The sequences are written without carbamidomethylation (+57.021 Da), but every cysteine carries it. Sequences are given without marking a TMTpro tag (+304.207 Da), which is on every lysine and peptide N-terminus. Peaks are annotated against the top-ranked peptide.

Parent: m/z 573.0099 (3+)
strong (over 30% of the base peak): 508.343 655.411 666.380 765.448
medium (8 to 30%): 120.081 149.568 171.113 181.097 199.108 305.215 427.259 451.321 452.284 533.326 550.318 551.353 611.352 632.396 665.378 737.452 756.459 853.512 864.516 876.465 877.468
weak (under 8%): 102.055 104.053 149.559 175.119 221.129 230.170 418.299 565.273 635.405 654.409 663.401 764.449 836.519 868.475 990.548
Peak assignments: 120.08 -> F immonium, 171.11 -> internal-PT-CO, 181.10 -> internal-PT-H2O, 199.11 -> internal-PT, 305.22 -> cleaved tag, 427.26 -> y(5)^2+, 451.32 -> y(1), 452.28 -> b(1), 508.34 -> y(2), 551.35 -> b(2), 655.41 -> y(3), 666.38 -> b(3), 737.45 -> a(4), 756.46 -> y(4), 765.45 -> b(4), 836.52 -> a(5), 853.51 -> y(5), 864.52 -> b(5)
Match: FVN(deam)VVPTFGK
Match probability: 0.99
PTMs: deamidation on N3
Matched intensity: 70%
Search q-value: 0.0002
Neutral mass: 1716.008 Da

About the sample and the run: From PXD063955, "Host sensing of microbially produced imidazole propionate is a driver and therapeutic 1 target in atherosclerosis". Sample from Mus musculus. Protease for the digest: trypsin. Data were collected with HCD fragmentation on Orbitrap Fusion.